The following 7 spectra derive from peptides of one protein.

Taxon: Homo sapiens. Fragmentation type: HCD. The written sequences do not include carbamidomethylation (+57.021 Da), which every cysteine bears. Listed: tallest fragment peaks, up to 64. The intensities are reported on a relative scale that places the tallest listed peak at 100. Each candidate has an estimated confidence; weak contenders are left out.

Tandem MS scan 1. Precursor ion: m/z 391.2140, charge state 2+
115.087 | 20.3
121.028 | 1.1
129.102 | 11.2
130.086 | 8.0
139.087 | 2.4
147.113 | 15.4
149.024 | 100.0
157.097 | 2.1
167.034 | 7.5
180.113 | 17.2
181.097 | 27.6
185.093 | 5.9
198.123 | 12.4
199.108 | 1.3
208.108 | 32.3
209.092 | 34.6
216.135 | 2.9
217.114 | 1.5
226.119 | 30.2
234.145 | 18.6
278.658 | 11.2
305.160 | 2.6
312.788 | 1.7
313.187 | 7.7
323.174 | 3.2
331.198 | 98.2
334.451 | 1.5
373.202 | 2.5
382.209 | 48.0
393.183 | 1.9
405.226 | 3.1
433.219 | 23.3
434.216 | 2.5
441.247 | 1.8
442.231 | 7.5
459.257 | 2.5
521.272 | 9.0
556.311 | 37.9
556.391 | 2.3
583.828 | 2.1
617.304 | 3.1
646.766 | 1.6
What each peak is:
  147.113 y1+
  234.145 y2+
  331.198 y3+
  459.257 y4+
  556.311 y5+
  278.658 y5++
  226.119 b2+
  323.174 b3+
  129.102 y1-H2O+
  130.086 y1-NH3+
  216.135 y2-H2O+
  313.187 y3-H2O+
  441.247 y4-H2O+
  442.231 y4-NH3+
  208.108 b2-H2O+
  209.092 b2-NH3+
  305.160 b3-H2O+
  433.219 b4-H2O+
  617.304 b6-H2O+
  198.123 a2+
  382.209 precursor-H2O++
  157.097 internal PS-CO
  185.093 internal PS
Proposed sequence: QPPQPSK (confidence 99%)

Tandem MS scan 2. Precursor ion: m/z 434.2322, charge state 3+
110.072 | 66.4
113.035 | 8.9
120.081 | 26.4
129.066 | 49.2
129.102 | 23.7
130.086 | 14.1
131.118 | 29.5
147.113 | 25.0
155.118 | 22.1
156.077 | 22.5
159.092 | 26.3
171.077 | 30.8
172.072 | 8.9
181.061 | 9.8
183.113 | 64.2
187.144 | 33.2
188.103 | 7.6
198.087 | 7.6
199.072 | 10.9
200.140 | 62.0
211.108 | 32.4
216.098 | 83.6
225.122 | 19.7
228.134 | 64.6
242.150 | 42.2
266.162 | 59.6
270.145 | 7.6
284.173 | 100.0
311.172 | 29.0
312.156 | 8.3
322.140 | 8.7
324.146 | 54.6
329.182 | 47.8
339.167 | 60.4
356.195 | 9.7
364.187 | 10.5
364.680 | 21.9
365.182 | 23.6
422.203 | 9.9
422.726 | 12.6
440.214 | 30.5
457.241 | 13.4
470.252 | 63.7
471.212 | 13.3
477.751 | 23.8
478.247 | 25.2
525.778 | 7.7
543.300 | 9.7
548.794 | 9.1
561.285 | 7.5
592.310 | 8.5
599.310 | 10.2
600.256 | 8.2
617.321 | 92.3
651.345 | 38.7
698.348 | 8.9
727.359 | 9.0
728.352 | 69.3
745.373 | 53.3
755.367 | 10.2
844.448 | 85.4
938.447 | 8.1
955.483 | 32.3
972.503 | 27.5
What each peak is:
  147.113 y1+
  284.173 y2+
  470.252 y3+
  617.321 y4+
  745.373 y5+
  844.448 y6+
  422.726 y6++
  972.503 y7+
  543.300 y8++
  216.098 b2+
  329.182 b3+
  457.241 b4+
  129.102 y1-H2O+
  130.086 y1-NH3+
  266.162 y2-H2O+
  599.310 y4-H2O+
  728.352 y5-NH3+
  364.680 y5-NH3++
  955.483 y7-NH3+
  478.247 y7-NH3++
  198.087 b2-H2O+
  199.072 b2-NH3+
  311.172 b3-H2O+
  312.156 b3-NH3+
  440.214 b4-NH3+
  188.103 a2+
  200.140 internal NL-CO
  228.134 internal NL
  242.150 internal LQ
  324.146 internal WH
  356.195 internal NLQ
  471.212 internal FWH
  561.285 internal VQFW
  110.072 immonium H
  120.081 immonium F
  159.092 immonium W
Proposed sequence: TNLQVQFWHK (confidence 99%)

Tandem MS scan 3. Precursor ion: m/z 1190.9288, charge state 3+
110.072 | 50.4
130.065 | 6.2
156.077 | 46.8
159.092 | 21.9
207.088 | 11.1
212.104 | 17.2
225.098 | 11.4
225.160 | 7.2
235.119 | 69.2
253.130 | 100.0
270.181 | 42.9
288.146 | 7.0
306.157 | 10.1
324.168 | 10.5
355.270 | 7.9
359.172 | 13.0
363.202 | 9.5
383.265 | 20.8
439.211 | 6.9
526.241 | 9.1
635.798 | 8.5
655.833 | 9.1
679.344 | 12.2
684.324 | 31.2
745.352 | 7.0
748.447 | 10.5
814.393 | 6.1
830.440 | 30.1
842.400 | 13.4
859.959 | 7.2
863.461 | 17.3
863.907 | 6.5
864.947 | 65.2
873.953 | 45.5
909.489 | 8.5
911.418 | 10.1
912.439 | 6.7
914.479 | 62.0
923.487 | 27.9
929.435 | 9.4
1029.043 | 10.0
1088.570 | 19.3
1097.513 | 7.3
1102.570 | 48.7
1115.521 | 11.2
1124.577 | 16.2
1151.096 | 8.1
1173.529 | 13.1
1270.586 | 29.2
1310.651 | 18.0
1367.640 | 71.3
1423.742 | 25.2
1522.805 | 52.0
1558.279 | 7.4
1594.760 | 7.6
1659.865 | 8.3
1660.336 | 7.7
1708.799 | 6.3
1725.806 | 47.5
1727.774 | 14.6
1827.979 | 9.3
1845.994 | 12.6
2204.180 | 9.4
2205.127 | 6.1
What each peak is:
  156.077 y1+
  253.130 y2+
  439.211 y3+
  526.241 y4+
  1173.529 y11+
  1270.586 y12+
  635.798 y12++
  1367.640 y13+
  684.324 y13++
  1725.806 y16+
  1594.760 y29++
  270.181 b3+
  383.265 b4+
  863.461 b8+
  1124.577 b11+
  1310.651 b12+
  655.833 b12++
  1423.742 b13+
  1522.805 b14+
  1659.865 b15+
  830.440 b15++
  873.953 b16++
  923.487 b17++
  1029.043 b19++
  1102.570 b20++
  1151.096 b21++
  235.119 y2-H2O+
  864.947 b16-H2O++
  914.479 b17-H2O++
  1558.279 b30-NH3++
  355.270 a4+
  207.088 internal HS-H2O
  212.104 internal PN
  225.098 internal HS
  306.157 internal VHS-H2O
  324.168 internal VHS
  359.172 internal PNF
  363.202 internal PPPA
  110.072 immonium H
  159.092 immonium W
Proposed sequence: GVLLLDHDGGFWLVHSVPNFPPPASSAAYSWPH (confidence 99%)

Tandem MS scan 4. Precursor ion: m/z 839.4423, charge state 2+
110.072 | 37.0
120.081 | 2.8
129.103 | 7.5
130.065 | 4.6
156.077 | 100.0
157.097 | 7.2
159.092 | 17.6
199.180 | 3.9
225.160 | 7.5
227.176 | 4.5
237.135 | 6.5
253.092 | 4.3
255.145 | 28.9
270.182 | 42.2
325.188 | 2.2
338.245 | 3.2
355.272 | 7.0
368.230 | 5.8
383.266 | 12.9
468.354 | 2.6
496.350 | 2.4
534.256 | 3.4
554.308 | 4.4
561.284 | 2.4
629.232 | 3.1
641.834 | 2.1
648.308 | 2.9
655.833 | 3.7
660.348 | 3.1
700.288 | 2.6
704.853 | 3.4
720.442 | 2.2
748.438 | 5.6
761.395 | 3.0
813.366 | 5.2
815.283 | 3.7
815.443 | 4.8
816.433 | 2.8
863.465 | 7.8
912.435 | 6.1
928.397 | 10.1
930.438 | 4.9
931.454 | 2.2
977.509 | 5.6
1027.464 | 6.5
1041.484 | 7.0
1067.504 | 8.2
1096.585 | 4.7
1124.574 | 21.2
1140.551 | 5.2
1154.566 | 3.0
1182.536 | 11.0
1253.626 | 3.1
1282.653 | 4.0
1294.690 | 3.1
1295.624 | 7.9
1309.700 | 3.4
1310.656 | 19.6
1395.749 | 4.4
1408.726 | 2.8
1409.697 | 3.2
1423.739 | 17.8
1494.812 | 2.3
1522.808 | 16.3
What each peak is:
  156.077 y1+
  255.145 y2+
  368.230 y3+
  554.308 y4+
  930.438 y8+
  1067.504 y9+
  534.256 y9++
  1182.536 y10+
  1295.624 y11+
  648.308 y11++
  704.853 y12++
  761.395 y13++
  157.097 b2+
  270.182 b3+
  383.266 b4+
  496.350 b5+
  748.438 b7+
  863.465 b8+
  977.509 b10+
  1124.574 b11+
  1310.656 b12+
  655.833 b12++
  1423.739 b13+
  1522.808 b14+
  237.135 y2-H2O+
  912.435 y8-H2O+
  129.103 a2+
  355.272 a4+
  468.354 a5+
  720.442 a7+
  1096.585 a11+
  1282.653 a12+
  1395.749 a13+
  1494.812 a14+
  199.180 internal LL-CO
  227.176 internal LL
  253.092 internal DH
  110.072 immonium H
  120.081 immonium F
  159.092 immonium W
Proposed sequence: GVLLLDHDGGFWLVH (confidence 99%)

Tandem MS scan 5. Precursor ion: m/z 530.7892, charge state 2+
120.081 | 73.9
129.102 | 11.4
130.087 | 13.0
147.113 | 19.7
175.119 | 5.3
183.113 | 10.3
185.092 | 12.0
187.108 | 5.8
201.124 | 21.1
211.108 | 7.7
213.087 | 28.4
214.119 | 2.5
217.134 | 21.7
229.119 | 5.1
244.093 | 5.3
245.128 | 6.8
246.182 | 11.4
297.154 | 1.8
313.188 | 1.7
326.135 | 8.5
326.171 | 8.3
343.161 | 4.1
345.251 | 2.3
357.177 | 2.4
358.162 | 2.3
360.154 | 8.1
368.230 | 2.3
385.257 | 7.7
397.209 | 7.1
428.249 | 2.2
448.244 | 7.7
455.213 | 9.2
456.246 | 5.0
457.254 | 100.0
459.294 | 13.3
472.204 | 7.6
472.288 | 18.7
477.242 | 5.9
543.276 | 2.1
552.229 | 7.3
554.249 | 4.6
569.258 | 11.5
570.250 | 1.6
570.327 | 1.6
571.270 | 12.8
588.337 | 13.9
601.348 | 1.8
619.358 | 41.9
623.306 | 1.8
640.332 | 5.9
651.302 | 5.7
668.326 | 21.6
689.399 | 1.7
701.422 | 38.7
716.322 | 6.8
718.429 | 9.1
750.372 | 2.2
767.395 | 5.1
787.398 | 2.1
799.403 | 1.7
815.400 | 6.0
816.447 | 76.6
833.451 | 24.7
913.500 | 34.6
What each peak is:
  147.113 y1+
  246.182 y2+
  345.251 y3+
  459.294 y4+
  588.337 y5+
  701.422 y6+
  816.447 y7+
  913.500 y8+
  457.254 y8++
  245.128 b2+
  360.154 b3+
  716.322 b6+
  815.400 b7+
  129.102 y1-H2O+
  130.087 y1-NH3+
  570.327 y5-H2O+
  448.244 y8-H2O++
  217.134 a2+
  787.398 a7+
  185.092 internal PD-CO
  201.124 internal DL-CO
  213.087 internal PD
  214.119 internal NV
  229.119 internal DL
  244.093 internal EN
  313.188 internal NVV
  326.171 internal PDL
  343.161 internal ENV
  357.177 internal LEN
  358.162 internal DLE
  455.213 internal PDLE
  456.246 internal LENV
  472.204 internal DLEN
  569.258 internal PDLEN
  668.326 internal PDLENV
  120.081 immonium F
Proposed sequence: FPDLENVVK (confidence 99%)

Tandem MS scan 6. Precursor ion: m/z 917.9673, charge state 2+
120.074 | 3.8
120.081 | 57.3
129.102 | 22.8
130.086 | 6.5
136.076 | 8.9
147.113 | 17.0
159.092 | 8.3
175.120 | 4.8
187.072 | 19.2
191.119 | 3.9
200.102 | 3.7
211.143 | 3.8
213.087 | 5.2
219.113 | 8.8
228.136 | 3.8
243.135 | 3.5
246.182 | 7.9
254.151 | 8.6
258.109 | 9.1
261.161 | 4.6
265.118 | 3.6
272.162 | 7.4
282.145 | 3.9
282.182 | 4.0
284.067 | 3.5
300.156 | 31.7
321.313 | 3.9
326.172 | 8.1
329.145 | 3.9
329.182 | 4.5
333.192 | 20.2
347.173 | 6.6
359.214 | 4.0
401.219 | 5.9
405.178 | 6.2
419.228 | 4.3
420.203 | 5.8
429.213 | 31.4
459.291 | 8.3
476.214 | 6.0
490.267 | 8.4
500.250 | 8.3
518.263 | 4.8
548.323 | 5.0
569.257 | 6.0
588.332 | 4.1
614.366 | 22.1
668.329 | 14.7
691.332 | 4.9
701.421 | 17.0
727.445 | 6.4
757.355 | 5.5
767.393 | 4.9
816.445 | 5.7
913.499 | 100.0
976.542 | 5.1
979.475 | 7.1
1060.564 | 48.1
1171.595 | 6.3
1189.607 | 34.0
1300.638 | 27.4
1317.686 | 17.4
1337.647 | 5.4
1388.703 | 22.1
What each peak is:
  147.113 y1+
  246.182 y2+
  459.291 y4+
  588.332 y5+
  701.421 y6+
  816.445 y7+
  913.499 y8+
  1060.564 y9+
  1189.607 y10+
  1317.686 y11+
  1388.703 y12+
  187.072 b2+
  300.156 b3+
  518.263 b5+
  129.102 y1-H2O+
  130.086 y1-NH3+
  1171.595 y10-H2O+
  1300.638 y11-NH3+
  282.145 b3-H2O+
  429.213 b4-H2O+
  500.250 b5-H2O+
  757.355 b7-H2O+
  272.162 a3+
  490.267 a5+
  191.119 internal FA-CO
  200.102 internal AQ
  213.087 internal PD
  219.113 internal FA
  243.135 internal LE
  258.109 internal QE
  261.161 internal IF
  326.172 internal PDL
  329.145 internal AQE
  347.173 internal FAQ
  405.178 internal QEF
  476.214 internal FAQE
  569.257 internal PDLEN
  668.329 internal PDLENV
  120.081 immonium F
Proposed sequence: EGIFAQEFPDLENVVK (confidence 99%)

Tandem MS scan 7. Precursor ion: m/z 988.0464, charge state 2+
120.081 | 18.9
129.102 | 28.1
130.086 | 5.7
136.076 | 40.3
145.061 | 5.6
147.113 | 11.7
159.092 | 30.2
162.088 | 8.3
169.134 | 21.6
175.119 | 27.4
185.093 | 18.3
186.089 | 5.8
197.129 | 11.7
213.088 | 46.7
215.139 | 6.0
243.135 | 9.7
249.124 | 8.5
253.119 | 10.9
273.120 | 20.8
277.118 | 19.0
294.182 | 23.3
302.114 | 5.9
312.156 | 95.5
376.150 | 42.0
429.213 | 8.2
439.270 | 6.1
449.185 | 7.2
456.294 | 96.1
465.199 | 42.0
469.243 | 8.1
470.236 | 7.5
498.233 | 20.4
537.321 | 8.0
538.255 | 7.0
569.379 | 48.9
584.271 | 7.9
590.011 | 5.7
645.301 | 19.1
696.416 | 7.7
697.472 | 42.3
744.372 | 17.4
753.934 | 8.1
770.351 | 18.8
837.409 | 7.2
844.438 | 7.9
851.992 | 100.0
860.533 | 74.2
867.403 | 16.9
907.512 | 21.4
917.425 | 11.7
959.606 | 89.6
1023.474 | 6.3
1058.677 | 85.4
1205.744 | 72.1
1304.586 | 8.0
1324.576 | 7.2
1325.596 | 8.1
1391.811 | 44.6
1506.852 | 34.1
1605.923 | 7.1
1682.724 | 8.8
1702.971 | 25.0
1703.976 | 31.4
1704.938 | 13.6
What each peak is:
  175.119 y1+
  456.294 y4+
  569.379 y5+
  697.472 y6+
  860.533 y7+
  959.606 y8+
  1058.677 y9+
  1205.744 y10+
  1391.811 y11+
  696.416 y11++
  1506.852 y12+
  753.934 y12++
  1605.923 y13+
  1702.971 y14+
  851.992 y14++
  145.061 b2+
  273.120 b3+
  469.243 b5+
  584.271 b6+
  770.351 b7+
  917.425 b8+
  439.270 y4-NH3+
  907.512 y15-NH3++
  169.134 internal PV-CO
  186.089 internal GQ
  197.129 internal PV
  302.114 internal DW
  312.156 internal PVD
  449.185 internal DWF
  498.233 internal PVDW
  645.301 internal PVDWF
  744.372 internal PVDWFV
  120.081 immonium F
  136.076 immonium Y
  159.092 immonium W
  1703.976 y14+ 13C
Proposed sequence: SGQPVDWFVVYKLPALR (confidence 99%)

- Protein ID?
  Deoxyribonuclease-2-alpha (DNASE2, O00115).

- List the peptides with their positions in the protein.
  SGQPVDWFVVYKLPALR (23-39), QPPQPSK (98-104), GVLLLDHDGGFWLVH (116-130), GVLLLDHDGGFWLVHSVPNFPPPASSAAYSWPH (116-148), EGIFAQEFPDLENVVK (187-202), FPDLENVVK (194-202), TNLQVQFWHK (249-258).

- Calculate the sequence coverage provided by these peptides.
  In residues: 83 of 360, or 23%.